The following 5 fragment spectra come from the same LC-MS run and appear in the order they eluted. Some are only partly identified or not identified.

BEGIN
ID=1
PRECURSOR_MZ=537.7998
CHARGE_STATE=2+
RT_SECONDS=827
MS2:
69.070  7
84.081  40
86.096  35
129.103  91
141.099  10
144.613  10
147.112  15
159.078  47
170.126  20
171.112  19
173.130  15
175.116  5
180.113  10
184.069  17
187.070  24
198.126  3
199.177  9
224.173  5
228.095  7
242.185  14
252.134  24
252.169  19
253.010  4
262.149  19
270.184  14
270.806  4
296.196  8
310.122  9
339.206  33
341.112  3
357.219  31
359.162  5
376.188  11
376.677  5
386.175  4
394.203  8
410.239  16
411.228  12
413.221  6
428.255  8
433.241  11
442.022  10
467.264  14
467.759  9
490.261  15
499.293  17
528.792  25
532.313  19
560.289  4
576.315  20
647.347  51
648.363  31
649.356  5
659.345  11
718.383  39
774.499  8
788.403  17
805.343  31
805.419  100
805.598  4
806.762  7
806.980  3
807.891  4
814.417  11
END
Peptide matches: {"[Formyl]-LKSAASLNSR": "high"}
Modified residues: formylation on the N-terminus | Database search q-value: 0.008
Annotated peaks: 84.081 is Imm-K-17 | 86.096 is Imm-L/I | 159.078 is internal SA | 175.116 is y1 | 242.185 is a2 | 252.169 is b2-18 | 262.149 is y2 | 270.184 is b2 | 339.206 is b3-18 | 357.219 is b3 | 359.162 is y3-17 | 376.188 is y3 | 394.203 is y8-18^2 | 410.239 is b4-18 | 411.228 is b4-17 | 428.255 is b4 | 467.264 is y9^2 | 499.293 is b5 | 528.792 is precursor-18^2 | 576.315 is y5 | 647.347 is y6 | 718.383 is y7 | 788.403 is y8-17 | 805.419 is y8

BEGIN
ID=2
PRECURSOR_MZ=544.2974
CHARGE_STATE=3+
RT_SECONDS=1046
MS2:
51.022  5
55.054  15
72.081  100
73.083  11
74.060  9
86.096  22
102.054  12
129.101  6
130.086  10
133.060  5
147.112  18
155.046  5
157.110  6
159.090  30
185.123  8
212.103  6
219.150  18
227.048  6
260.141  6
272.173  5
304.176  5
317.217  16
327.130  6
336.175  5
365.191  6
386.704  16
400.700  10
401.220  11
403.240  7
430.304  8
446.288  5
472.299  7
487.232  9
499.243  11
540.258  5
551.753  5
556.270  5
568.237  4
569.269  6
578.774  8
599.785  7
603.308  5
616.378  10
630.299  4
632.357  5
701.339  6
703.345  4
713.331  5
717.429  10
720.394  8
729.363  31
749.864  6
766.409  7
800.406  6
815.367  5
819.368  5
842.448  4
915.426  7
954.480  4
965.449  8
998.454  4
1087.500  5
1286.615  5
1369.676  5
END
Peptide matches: {"VFRPNDANTWIAVK": "very high"}
Modified residues: none | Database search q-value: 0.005 | Peptide ends: one end was not made by the enzyme
Annotated peaks: 72.081 is Imm-V | 74.060 is y1^2 | 86.096 is Imm-L/I | 129.101 is y1-18 | 130.086 is y1-17 | 147.112 is y1 | 159.090 is Imm-W | 212.103 is internal PN | 219.150 is a2 | 304.176 is internal FR | 317.217 is y3 | 327.130 is internal PND | 365.191 is b6^2 | 400.700 is b7^2 | 401.220 is internal TWI | 403.240 is b3 | 430.304 is y4 | 499.243 is b9-18^2 | 616.378 is y5 | 717.429 is y6 | 729.363 is b6 | 766.409 is y13^2 | 800.406 is b7 | 998.454 is b9-17

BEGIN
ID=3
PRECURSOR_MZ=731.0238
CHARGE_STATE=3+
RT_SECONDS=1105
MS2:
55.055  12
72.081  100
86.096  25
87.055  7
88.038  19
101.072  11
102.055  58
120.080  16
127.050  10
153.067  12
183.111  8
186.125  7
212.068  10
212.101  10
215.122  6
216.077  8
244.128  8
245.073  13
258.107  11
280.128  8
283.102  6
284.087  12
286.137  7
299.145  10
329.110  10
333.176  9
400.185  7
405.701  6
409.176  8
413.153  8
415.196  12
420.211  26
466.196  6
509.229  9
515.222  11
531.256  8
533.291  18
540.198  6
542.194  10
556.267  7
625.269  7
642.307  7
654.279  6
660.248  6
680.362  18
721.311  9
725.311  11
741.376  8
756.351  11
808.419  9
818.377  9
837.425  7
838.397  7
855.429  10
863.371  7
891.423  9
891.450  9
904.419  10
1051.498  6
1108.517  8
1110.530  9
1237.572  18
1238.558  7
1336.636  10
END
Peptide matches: {"LGEDNINVVEGNEQFISAS[Formyl]K": "high"}
Modified residues: formylation on S19 | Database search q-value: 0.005
Annotated peaks: 72.081 is Imm-V | 86.096 is Imm-L/I | 87.055 is Imm-N | 88.038 is Imm-D | 101.072 is Imm-Q | 102.055 is Imm-E | 120.080 is Imm-F | 244.128 is y2-18 | 258.107 is internal EQ | 286.137 is internal VEG | 333.176 is y3 | 400.185 is internal VEGN | 420.211 is y4 | 533.291 is y5 | 642.307 is b6 | 680.362 is y6 | 756.351 is b7 | 808.419 is y7 | 838.397 is b8-17 | 855.429 is b8 | 1051.498 is y9 | 1108.517 is y10 | 1237.572 is y11 | 1336.636 is y12

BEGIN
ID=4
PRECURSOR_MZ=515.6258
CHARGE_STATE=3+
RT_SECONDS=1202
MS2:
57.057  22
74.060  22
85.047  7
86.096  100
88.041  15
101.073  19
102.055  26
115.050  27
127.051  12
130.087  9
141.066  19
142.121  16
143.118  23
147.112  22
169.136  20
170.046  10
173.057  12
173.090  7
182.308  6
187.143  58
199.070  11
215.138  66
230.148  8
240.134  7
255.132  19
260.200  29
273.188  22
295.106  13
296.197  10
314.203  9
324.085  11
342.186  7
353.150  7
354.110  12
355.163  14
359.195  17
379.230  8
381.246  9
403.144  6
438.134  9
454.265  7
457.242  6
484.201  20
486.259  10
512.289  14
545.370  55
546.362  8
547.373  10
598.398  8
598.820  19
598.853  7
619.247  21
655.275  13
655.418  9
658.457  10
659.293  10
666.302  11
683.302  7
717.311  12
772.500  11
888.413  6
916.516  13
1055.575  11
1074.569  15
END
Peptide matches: {"TLVGTEN[Deamidated]GGGITALLK": "high"}
Modified residues: deamidation on N7
Annotated peaks: 74.060 is y1^2 | 86.096 is Imm-L/I | 102.055 is Imm-E | 115.050 is internal GG | 130.087 is y1-17 | 147.112 is y1 | 173.057 is internal N[Deamidated]G | 187.143 is y3^2 | 215.138 is b2 | 260.200 is y2 | 273.188 is y5^2 | 296.197 is b3-18 | 314.203 is b3 | 403.144 is internal GTEN[Deamidated] | 454.265 is b5-18 | 545.370 is y5 | 658.457 is y6 | 772.500 is y8 | 1055.575 is y11-18

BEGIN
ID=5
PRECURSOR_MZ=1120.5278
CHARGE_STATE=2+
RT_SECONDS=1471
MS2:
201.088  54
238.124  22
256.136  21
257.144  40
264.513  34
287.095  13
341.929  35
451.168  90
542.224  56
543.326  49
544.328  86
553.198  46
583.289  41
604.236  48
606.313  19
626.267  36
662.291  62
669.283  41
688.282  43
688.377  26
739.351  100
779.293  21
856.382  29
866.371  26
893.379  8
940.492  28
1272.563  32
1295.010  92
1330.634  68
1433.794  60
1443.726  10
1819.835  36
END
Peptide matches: {"EAYGN[Deamidated]NFLDFGAAYYPWLK": "low", "EAYGNN[Deamidated]FLDFGAAYYPWLK": "very low", "EAYGNNFLDFGAAYYPWLK selected as M+1": "very low"}
Annotated peaks for the leading candidate: 201.088 is b2 | 543.326 is y4 | 779.293 is b7-18 | 893.379 is b8-17 | 940.492 is y7 | 1330.634 is y11 | 1443.726 is y12 | 1819.835 is y15

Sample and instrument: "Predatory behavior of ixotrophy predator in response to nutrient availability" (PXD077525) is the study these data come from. The sample material stems from Saprospira sp. CCB-QB6. The study examines how the marine filamentous predatory bacterium Saprospira sp. CCB-QB6, which preys on Vibrio parahaemolyticus, adapts its secreted proteins to nutrient availability. Secretomes from axenic cultures grown under low-nutrient conditions (where predation occurs) and high-nutrient conditions (where it does not) were compared by shotgun proteomics, with three replicates each. Culture supernatant after 9 h, filtered 0.22 µm, concentrated with 3 kDa ultrafiltration; about 35 µg protein run briefly into SDS-PAGE, whole lane excised, in-gel digestion; Agilent 1290 UHPLC with 6550 iFunnel Q-TOF, positive ion mode. Recorded for this sample: strain: CCB-QB6; material: culture supernatant (secreted proteins); medium: high-nutrient; time: 9 h. Digest: trypsin. Instrument = 6550 iFunnel Q-TOF LC/MS; fragmentation = CID.